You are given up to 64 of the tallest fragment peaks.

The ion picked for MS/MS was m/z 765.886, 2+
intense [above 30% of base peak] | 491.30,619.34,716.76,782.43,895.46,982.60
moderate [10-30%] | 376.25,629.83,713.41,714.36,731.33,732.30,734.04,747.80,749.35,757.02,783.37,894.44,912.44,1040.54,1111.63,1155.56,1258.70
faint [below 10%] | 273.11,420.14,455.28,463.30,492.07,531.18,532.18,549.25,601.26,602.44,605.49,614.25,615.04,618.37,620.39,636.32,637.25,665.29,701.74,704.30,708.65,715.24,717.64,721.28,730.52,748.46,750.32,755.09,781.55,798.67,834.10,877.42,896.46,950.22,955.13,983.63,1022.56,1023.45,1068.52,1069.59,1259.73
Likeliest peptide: NSAFESLYQDK[TMT6plex]
Probability correct: 99%
Molecular formula: C65[13C]4H104N15[15N]O23; Intensity explained: 72%; Organism: Homo sapiens; Precursor neutral mass: 1529.757 Da; Order not shown by the fragments: N1-S2
Fragment ions:
  273.11 b3
  376.25 y1
  420.14 b4
  491.30 y2
  531.18 b5-H2O
  532.18 b5-NH3
  549.25 b5
  602.44 y3-NH3
  618.37 b6-H2O
  619.34 y3
  620.39 y3 isotope
  629.83 y8^2+
  636.32 b6
  665.29 y9^2+
  731.33 b7-H2O
  749.35 b7
  750.32 b7 isotope
  757.02 precursor-H2O^2+
  782.43 y4
  783.37 y4 isotope
  877.42 y5-H2O
  894.44 b8-H2O
  895.46 y5
  896.46 y5 isotope
  912.44 b8
  982.60 y6
  983.63 y6 isotope
  1022.56 b9-H2O
  1023.45 b9-NH3
  1040.54 b9
  1111.63 y7
  1155.56 b10
  1258.70 y8
  1259.73 y8 isotope

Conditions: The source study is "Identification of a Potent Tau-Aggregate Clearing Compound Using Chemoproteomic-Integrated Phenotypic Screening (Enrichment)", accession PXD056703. The sample was taken from Homo sapiens. Sample details: strain: SH-SY5Y; material: cell lysate; extract: streptavidin enrichment of probe-labelled proteins. Enzyme used for proteolysis: trypsin. Measured on Orbitrap Fusion Lumos (CID). The fragment scans are low resolution (about ±0.5 m/z).